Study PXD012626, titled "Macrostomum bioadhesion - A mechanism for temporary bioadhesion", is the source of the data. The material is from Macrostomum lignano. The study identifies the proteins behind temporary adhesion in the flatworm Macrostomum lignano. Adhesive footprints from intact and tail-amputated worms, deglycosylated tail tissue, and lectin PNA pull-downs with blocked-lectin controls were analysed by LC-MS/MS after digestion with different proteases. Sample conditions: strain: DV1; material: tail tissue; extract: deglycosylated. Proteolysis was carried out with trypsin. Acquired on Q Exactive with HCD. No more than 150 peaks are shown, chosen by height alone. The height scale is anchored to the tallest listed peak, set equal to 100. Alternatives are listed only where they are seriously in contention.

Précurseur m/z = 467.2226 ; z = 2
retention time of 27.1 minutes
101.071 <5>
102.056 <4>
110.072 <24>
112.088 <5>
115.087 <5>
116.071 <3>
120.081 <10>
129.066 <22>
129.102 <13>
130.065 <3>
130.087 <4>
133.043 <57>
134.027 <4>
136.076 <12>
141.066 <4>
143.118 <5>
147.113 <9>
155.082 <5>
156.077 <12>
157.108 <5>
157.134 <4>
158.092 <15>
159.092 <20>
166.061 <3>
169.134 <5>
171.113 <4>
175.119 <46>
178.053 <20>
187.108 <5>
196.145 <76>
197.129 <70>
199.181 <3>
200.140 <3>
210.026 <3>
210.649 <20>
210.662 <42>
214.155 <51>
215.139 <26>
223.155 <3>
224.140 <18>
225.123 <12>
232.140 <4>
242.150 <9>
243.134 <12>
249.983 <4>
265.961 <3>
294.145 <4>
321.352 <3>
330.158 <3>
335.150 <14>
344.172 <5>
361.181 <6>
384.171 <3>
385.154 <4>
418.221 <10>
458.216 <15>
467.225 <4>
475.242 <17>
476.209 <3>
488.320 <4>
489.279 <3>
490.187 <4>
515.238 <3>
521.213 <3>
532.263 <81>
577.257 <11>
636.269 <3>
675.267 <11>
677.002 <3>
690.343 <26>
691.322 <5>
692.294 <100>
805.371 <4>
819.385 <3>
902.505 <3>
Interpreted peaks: y1 +R (175.119); y3 +GW (418.221); y4 +G (475.242); y5 +G (532.263); y6 +C[Carbamidomethyl] (692.294); y7 +I (805.371); b2 +QI (242.150); y1-H2O (157.108); y1-NH3 (158.092); y2-NH3 (344.172); y5-NH3 (515.238); y6-NH3 (675.267); b2-H2O (224.140); b2-NH3 (225.123); b3-H2O (384.171); b3-NH3 (385.154); a1 (101.071); a2 (214.155); p-H2O^2 (458.216); p^2 (467.225); Imm-R-NH3 (112.088); Imm-C(cam) (133.043); Imm-W (159.092)
Proposed sequence: QIC[Carbamidomethyl]GGGWR [high]
Chemical formula: C39H60N14O11S; Precursor error: +2.1 ppm; Share of listed intensity explained: 48%; Cleavages seen: 6 of 7; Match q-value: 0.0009; Stretches of unproven order: G6-W7